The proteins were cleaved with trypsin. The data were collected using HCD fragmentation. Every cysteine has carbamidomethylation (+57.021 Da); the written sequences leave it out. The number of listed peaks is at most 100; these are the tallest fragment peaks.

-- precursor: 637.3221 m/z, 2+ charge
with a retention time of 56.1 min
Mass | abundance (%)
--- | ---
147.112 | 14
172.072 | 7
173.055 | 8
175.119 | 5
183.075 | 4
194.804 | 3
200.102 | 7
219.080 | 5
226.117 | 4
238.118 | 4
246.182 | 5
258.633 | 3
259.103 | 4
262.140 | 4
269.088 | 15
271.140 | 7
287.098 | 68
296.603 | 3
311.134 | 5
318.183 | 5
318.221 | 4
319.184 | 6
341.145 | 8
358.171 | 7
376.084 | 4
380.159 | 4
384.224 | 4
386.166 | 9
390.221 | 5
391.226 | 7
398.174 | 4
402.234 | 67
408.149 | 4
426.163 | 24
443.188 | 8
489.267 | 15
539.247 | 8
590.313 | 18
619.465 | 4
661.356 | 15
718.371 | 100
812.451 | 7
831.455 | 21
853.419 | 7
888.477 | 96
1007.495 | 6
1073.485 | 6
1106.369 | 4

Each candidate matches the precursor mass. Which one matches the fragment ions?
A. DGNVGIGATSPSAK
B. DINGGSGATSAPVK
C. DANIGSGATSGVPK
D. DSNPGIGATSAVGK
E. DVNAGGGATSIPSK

A. How many b and y ions match? 12 for A, 2 for B, 1 for C, 2 for D and 1 for E.

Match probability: 99%
Assignments: y1 at 147.112; int(GN) at 172.072; b2 at 173.055; a3 at 259.103; b3-H2O at 269.088; int(GNV) at 271.140; b3 at 287.098; a4 at 358.171; y4-H2O at 384.224; b4 at 386.166; y4 at 402.234; b5-NH3 at 426.163; b5 at 443.188; y5 at 489.267; b6-NH3 at 539.247; y6 at 590.313; y7 at 661.356; y8 at 718.371; y9 at 831.455; y10 at 888.477